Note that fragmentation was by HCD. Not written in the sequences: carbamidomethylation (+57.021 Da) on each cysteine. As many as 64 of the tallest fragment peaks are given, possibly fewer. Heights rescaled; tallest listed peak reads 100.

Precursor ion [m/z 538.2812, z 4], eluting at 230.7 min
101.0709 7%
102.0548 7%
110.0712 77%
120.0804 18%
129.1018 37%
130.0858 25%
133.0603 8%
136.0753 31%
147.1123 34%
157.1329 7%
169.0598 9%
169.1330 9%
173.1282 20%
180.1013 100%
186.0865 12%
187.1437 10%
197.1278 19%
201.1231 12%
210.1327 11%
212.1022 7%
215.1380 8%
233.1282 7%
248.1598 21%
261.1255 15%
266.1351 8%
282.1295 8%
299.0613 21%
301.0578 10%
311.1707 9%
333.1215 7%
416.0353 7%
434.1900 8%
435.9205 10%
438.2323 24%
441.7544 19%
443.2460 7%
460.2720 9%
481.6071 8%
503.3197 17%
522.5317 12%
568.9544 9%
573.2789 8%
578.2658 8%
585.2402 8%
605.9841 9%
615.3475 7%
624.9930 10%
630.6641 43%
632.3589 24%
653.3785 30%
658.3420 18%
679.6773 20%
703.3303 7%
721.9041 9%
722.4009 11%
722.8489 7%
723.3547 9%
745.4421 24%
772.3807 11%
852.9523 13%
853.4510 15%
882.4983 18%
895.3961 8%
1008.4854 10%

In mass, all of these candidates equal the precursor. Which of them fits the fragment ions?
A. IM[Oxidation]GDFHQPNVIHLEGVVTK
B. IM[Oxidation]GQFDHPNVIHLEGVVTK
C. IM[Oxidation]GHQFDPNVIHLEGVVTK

IM[Oxidation]GQFDHPNVIHLEGVVTK, listed as B.

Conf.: 0.99
Peak annotations:
147.11 → y1
248.16 → y2
503.32 → y5
632.36 → y6
745.44 → y7
882.50 → y8
441.75 → y8^2+
653.38 → y12^2+
435.92 → y12^3+
721.90 → y13^2+
481.61 → y13^3+
852.95 → y15^2+
630.66 → y17^3+
679.68 → y18^3+
261.13 → b2
578.27 → b10^2+
703.33 → b12^2+
129.10 → y1-H2O
130.09 → y1-NH3
215.14 → y4-NH3^2+
197.13 → b2-CH4SO
233.13 → a2
173.13 → internal VT-CO
186.09 → internal GQ
201.12 → internal VT
212.10 → internal PN
311.17 → internal PNV
333.12 → internal M[Oxidation]GQ
101.07 → imm(Q)
102.05 → imm(E)
110.07 → imm(H)
120.08 → imm(F)
722.40 → y13^2+ iso1
853.45 → y15^2+ iso1